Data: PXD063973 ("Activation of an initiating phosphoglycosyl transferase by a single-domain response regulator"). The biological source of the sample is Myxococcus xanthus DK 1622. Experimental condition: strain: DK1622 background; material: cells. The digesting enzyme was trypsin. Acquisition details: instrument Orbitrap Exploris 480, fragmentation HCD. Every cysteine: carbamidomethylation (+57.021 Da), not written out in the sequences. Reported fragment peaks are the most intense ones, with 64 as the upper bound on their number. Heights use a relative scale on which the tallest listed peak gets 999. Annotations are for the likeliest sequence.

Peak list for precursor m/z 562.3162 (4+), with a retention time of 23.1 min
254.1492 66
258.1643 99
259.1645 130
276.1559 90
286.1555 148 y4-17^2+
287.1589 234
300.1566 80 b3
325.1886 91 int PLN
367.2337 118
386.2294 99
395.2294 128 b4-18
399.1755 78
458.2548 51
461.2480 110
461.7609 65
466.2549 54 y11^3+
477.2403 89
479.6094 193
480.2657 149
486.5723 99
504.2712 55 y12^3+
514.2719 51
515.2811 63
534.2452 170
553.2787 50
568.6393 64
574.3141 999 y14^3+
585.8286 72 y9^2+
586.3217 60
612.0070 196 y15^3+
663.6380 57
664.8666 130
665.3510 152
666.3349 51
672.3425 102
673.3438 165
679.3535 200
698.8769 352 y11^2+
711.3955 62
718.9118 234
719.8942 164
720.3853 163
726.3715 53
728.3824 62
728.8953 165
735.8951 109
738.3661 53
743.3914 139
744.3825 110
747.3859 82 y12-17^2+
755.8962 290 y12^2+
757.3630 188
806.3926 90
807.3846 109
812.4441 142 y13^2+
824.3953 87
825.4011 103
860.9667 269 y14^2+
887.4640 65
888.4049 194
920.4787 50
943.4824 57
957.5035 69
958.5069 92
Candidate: EGILIPLNPEKRPNSYLHR
Certainty: 90%
Molecular formula: C101H164N30O28
Calculated mass: 2245.2331 Da
Precursor error: +1.1 ppm
Species: Myxococcus xanthus
Observed mass: 2245.236 Da
Residues the ladder does not order: E1-I3, P9-E10, K11-R19